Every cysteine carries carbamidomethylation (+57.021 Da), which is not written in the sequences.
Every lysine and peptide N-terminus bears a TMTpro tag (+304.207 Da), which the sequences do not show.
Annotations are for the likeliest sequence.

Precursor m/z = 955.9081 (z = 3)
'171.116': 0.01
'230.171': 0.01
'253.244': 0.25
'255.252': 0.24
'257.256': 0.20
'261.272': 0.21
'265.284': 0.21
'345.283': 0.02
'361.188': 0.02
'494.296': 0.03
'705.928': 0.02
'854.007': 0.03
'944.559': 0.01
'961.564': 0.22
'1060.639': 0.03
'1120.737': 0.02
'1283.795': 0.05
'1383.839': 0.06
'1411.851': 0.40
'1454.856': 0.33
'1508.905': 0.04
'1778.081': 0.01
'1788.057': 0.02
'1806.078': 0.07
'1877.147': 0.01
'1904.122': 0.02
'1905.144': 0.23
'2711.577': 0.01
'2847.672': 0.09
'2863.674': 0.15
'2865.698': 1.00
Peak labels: 961.564: y7, 1060.639: y8, 1454.856: y12, 1120.737: b5, 1283.795: b6, 1411.851: b7, 1508.905: b8, 854.007: b10++, 1806.078: b11, 1905.144: b12, 1788.057: b11-H2O, 944.559: b12-NH3++, 1778.081: a11, 1877.147: a12, 2865.698: prec, 494.296: int PPTVV
First choice: KVGINYQPPTVVPGGDLAK, 0.90
Chemical formula: C113[13C]21H220N26[15N]6O35
Error: +2.8 ppm
Intensity explained: 62%
Backbone bonds with an ion: 7 of 18
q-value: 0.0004
Peptide ends: one end was not made by the enzyme

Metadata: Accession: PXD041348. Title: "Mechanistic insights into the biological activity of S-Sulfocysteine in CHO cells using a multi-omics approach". The sample was taken from Cricetulus griseus. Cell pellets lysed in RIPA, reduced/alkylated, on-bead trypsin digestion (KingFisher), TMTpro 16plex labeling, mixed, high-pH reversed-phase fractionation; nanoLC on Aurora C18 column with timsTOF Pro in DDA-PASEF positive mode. Recorded for this sample: run type: fraction series; strain: CHO-K1 GS; material: cells; extract: tryptic peptides, high pH reversed-phase fraction; fraction: fraction 4. Enzymatic digestion was performed using trypsin. The mass spectrometer used for acquisition was timsTOF Pro.